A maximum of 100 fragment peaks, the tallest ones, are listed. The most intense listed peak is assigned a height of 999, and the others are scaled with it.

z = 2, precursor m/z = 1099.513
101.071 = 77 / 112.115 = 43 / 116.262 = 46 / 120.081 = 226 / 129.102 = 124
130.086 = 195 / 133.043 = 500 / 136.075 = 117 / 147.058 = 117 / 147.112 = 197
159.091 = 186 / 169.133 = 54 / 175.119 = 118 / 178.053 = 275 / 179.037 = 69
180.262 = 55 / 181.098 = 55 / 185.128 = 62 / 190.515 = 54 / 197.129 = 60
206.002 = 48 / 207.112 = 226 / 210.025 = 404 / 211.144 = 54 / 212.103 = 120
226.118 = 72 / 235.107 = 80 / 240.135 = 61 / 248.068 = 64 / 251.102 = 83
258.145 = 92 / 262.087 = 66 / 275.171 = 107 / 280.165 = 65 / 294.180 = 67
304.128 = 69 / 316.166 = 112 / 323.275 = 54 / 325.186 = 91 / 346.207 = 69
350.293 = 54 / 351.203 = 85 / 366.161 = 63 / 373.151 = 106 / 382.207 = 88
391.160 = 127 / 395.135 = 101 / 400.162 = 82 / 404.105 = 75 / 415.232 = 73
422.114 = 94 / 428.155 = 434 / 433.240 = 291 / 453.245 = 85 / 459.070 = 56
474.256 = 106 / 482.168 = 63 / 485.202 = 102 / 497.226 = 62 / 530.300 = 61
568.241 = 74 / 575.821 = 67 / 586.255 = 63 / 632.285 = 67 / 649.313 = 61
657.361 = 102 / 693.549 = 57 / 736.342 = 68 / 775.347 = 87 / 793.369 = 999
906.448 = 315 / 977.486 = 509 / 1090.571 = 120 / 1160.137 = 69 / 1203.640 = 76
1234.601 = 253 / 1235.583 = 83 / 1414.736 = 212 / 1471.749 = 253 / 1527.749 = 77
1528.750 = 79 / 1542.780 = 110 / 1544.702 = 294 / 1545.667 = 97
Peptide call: (carb)-SFC(cam)SMAGPNLIAIGSSESAQK (prob. 0.99)
Modified residues: carbamylation on the N-terminus and carbamidomethylation on C3 | Chemical formula: C91H148N26O33S2 | Calculated mass: 2197.0144 Da | Bond coverage: 11 of 20 | Protein match: N(G),N(G)-dimethylarginine dimethylaminohydrolase 1 (DDAH1, O94760) | Location: 176-196 | Observed mass: 2197.011 Da | Order not shown by the fragments: S1-G7, P8-L10, S16-E17
Peak assignments: 101.071 immonium Q, 120.081 immonium F, 129.102 y1-18, 130.086 y1-17, 133.043 immonium C(cam), 147.112 y1, 226.118 internal-AGP, 258.145 y2-17, 275.171 y2, 325.186 internal-PNL, 346.207 y3, 382.207 internal-GPNL, 395.135 internal-FC(cam)S, 415.232 y4-18, 433.240 y4, 632.285 y6-17, 649.313 y6, 736.342 y7, 775.347 y8-18, 793.369 y8, 906.448 y9, 977.486 y10, 1090.571 y11, 1414.736 y14

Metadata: Sampled organism(s): Homo sapiens. Sample conditions: run type: fraction series; material: post-mortem brain tissue; clinical group: dementia; fraction: ERLIC fraction 06. Proteins were cut into peptides with trypsin. Precursors were fragmented using HCD.